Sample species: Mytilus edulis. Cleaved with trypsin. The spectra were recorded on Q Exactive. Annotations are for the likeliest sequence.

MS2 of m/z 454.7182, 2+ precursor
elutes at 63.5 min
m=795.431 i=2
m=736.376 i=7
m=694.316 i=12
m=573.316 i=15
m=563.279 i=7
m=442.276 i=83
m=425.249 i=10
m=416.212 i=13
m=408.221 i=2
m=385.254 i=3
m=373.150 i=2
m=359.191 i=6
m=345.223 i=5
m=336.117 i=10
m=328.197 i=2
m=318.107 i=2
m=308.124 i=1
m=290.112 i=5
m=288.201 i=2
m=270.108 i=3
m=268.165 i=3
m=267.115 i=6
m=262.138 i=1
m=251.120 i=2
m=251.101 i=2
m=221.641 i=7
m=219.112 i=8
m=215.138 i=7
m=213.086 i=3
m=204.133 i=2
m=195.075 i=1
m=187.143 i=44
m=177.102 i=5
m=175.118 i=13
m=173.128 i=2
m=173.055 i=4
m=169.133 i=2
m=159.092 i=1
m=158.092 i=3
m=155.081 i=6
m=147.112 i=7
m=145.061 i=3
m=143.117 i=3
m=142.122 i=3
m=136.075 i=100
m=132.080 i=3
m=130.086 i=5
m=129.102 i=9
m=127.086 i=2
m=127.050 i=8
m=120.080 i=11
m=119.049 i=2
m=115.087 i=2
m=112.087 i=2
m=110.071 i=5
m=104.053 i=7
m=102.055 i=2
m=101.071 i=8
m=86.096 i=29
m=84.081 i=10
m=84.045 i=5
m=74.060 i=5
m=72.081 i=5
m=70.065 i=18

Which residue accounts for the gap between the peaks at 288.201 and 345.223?
Observed difference: 57.022. Matching residue: glycine (G). Residue mass: 57.021.

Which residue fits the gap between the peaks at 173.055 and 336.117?
A difference of 163.062 is observed; it matches tyrosine (Y), residue mass 163.063.

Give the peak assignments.
175.118 → y1 +R
288.201 → y2 +L
345.223 → y3 +G
442.276 → y4 +P
221.641 → y4(2+)
573.316 → y5 +M
736.376 → y6 +Y
173.055 → b2 +GD
336.117 → b3 +Y
158.092 → y1-NH3
328.197 → y3-NH3
425.249 → y4-NH3
318.107 → b3-H2O
145.061 → a2
308.124 → a3
127.086 → int(PG-CO)
155.081 → int(PG)
268.165 → int(PGL)
70.065 → immonium P
86.096 → immonium L/I
104.053 → immonium M
112.087 → immonium R-NH3
136.075 → immonium Y

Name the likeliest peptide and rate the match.
GDYMPGLR, high

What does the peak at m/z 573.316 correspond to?
m/z 573.316 represents y5, namely the last 5 residues (MPGLR), charge 1+.

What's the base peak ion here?
The ion observed at m/z 136.075 is immonium Y. It represents the immonium ion of tyrosine.

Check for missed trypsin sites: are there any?
Missed sites: 0.